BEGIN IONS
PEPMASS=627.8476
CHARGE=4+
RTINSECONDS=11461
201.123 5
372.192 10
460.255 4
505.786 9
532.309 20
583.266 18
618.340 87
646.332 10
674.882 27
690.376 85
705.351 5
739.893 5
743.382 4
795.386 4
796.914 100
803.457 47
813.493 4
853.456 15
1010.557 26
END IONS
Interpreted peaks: 532.309 -> y5, 690.376 -> y7 +AS, 803.457 -> y8 +L, 1010.557 -> b9, 505.786 -> b9^2, 618.340 -> b12^2 +PGA, 674.882 -> b13^2 +L, 796.914 -> b15^2 +ED, 853.456 -> b16^2 +I, 201.123 -> SL internal, 583.266 -> PGALED internal
Call: RALKLESPDPGALEDILASGQSLK (prob. 0.90)
Molecular formula: C109H186N30O37
Monoisotopic mass: 2507.3595 Da
Mass error: +0.7 ppm
Bond coverage: 7 of 23
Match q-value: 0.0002
Organism: Pseudomonas putida
Order not fixed by the main ion series: R1-D9, P10-A12, E14-D15, A18-S19, G20-K24

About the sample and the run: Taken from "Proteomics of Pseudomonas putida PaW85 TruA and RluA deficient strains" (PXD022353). In terms of species, the sample is from Pseudomonas putida KT2440. Conditions of this sample: strain: PaW85 (KT2440 isogenic); material: whole cells; genotype: truA deletion; medium: M9 glucose + casamino acids; time: mid-log phase. The protein sample was treated with trypsin for digestion. Mass spectrometer used: LTQ Orbitrap XL.